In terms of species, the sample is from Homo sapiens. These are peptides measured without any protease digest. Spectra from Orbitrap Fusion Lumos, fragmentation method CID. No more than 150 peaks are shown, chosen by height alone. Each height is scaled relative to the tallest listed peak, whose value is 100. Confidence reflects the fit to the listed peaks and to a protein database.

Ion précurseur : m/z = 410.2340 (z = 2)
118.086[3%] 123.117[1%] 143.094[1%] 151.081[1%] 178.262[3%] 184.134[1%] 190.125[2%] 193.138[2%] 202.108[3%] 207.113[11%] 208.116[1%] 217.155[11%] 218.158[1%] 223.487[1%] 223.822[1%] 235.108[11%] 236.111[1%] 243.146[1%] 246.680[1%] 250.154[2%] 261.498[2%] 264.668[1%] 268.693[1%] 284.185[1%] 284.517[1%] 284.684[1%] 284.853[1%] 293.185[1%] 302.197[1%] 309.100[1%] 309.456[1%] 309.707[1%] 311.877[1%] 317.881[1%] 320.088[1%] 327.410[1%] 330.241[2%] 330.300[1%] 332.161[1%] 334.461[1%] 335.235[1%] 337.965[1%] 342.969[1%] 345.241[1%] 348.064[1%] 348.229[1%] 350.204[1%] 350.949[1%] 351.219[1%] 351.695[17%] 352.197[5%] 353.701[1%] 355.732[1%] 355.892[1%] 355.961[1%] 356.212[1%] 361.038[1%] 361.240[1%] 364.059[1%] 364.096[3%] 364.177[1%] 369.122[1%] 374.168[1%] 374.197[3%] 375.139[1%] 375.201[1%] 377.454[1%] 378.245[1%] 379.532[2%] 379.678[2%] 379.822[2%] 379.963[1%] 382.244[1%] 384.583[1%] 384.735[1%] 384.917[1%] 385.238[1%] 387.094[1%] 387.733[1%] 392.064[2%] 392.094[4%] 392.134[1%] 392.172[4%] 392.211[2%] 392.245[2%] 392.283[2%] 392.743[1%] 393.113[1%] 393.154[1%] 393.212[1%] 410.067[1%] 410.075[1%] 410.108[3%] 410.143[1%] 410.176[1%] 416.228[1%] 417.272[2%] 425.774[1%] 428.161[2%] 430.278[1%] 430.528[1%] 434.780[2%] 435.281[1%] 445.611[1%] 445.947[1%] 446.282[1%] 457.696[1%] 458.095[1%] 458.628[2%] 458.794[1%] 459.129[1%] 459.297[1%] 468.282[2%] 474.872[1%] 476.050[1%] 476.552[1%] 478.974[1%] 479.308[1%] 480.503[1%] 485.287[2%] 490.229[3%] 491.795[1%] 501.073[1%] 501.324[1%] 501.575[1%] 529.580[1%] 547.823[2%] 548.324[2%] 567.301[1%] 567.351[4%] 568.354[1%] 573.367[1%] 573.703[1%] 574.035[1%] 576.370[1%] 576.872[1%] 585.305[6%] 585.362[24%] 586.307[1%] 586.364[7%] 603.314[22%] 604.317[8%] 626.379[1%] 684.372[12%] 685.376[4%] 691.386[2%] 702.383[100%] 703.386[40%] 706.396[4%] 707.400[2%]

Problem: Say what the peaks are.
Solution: y1 +V (118.086), y2 +V (217.155), y3 +L (330.241), y4 +S (417.272), y6 +PA (585.362), b2 +SF (235.108), b3 +P (332.161), b5 +AS (490.229), b6 +L (603.314), b7 +V (702.383), y6-H2O (567.351), b6-H2O (585.305), b7-H2O (684.372), a2 (207.113), internal PASLV (468.282), a2 M+1 (208.116), y2 M+1 (218.158), b2 M+1 (236.111), y6-H2O M+1 (568.354), b6-H2O M+1 (586.307), y6 M+1 (586.364), b6 M+1 (604.317), b7-H2O M+1 (685.376), b7 M+1 (703.386)

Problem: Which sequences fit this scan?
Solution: SFPASLVV (firm, 99%)

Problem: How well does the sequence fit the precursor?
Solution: The calculated m/z comes out at 410.2342, for an error of -0.4 ppm.

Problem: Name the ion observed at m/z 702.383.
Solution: Peak m/z 702.383 -> b7: the first 7 residues (SFPASLV), charge 1+.

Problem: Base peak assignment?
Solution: Ion b7 is the peak at m/z 702.383: the first 7 residues (SFPASLV), charge 1+.

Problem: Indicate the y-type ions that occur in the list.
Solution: y1, y2, y3, y4 and y6.